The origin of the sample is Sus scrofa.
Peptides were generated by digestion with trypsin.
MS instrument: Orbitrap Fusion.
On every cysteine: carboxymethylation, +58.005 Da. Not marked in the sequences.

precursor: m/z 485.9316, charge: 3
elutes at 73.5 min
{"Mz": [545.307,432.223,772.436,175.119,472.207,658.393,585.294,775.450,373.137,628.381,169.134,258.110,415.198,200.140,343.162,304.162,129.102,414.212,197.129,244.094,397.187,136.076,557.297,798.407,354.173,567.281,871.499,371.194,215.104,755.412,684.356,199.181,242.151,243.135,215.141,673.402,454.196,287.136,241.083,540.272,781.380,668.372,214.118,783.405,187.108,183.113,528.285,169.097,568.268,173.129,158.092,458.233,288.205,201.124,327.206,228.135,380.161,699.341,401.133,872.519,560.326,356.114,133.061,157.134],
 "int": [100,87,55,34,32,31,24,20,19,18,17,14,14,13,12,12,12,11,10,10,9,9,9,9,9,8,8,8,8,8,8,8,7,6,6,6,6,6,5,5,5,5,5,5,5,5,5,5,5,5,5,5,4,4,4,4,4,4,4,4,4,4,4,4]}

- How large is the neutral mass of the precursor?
  Evaluating 3 × (m/z − 1.00728) gives 1454.773 Da.

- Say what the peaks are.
  545.307  y(4)+
432.223  y(3)+
772.436  y(6)+
175.119  y(1)+
472.207  b(4)+
658.393  y(5)+
585.294  b(5)+
373.137  internal DQE
258.110  internal QE
415.198  y(3)-NH3+
200.140  internal NI-CO
343.162  b(3)+
304.162  y(2)+
414.212  y(3)-H2O+
244.094  internal DQ
557.297  a(5)+
798.407  b(7)+
567.281  b(5)-H2O+
871.499  y(7)+
371.194  internal QEI
215.104  b(2)+
755.412  y(6)-NH3+
684.356  b(6)+
242.151  internal IQ
243.135  internal EI
215.141  internal EI-CO
454.196  b(4)-H2O+
287.136  y(2)-NH3+
781.380  b(7)-NH3+
214.118  internal VN
187.108  a(2)+
528.285  y(4)-NH3+
568.268  b(5)-NH3+
158.092  y(1)-NH3+
327.206  internal IVN
228.135  internal NI

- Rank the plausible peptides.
  1) VDQEIVNIIQER	confident

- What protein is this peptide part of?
  NADH dehydrogenase [ubiquinone] 1 beta subcomplex subunit 10 (A0A8D0R7A9), residues 221 to 232 (not unique: other genes encoding it, 2).

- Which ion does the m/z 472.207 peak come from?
  m/z 472.207 is identified as b(4)+, representing the first 4 residues (VDQE), charge 1+.

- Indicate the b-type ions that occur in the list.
  b2, b3, b4, b5, b6 and b7.